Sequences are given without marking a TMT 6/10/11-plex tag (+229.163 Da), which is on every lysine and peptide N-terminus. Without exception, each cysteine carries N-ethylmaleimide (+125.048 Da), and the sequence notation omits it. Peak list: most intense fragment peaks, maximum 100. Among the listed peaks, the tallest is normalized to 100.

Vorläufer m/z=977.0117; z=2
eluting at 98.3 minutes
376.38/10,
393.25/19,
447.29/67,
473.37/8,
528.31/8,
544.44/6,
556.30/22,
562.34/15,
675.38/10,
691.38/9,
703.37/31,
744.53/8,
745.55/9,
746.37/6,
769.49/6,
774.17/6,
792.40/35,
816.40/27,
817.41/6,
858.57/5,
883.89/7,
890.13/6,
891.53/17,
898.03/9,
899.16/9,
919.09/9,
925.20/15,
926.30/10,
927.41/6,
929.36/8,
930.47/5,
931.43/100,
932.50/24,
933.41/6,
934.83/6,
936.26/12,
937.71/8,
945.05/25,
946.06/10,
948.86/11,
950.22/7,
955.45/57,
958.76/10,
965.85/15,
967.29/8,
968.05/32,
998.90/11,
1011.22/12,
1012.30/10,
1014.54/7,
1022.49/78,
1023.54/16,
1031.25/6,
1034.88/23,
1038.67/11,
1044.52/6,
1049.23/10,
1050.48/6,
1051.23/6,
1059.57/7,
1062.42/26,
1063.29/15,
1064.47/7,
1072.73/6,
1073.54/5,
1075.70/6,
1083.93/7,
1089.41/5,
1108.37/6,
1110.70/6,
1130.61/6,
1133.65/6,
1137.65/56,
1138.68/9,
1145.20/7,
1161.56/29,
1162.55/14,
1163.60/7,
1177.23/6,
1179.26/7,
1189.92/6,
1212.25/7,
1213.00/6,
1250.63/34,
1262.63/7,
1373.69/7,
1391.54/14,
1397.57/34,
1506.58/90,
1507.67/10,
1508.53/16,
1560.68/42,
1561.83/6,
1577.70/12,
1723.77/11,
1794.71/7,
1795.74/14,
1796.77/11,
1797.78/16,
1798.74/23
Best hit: YYFLDMVTEDAK, 99%
Modifications: only the fixed ones
Formula: C85[13C]8H139N15[15N]2O26S
Theoretical neutral mass: 1952.0007 Da
Precursor error: +4.2 ppm
Cleavages seen: 11 of 11
Precursor neutral mass: 1952.009 Da
Order taken from the database: none
Assigned peaks:
376.38 y1
447.29 y2
562.34 y3
691.38 y4
792.40 y5
891.53 y6
1022.49 y7
1137.65 y8
1250.63 y9
1397.57 y10
1560.68 y11
393.25 b1
556.30 b2
703.37 b3
816.40 b4
931.43 b5
1062.42 b6
1161.56 b7
1262.63 b8
1391.54 b9
1506.58 b10
1577.70 b11
1044.52 b6-H2O
1373.69 b9-H2O
528.31 a2
675.38 a3
1133.65 a7
968.05 precursor-H2O++
817.41 b4 iso1
932.50 b5 iso1
1023.54 y7 iso1
1063.29 b6 iso1
1138.68 y8 iso1
1162.55 b7 iso1
1507.67 b10 iso1
1561.83 y11 iso1

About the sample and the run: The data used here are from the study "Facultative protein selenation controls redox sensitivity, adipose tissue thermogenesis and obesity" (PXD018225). Sample species: Mus musculus. The protein sample was treated with trypsin for digestion. Fragmentation by CID; spectra measured on LTQ Orbitrap Velos. Fragment tolerance: 0.5 m/z.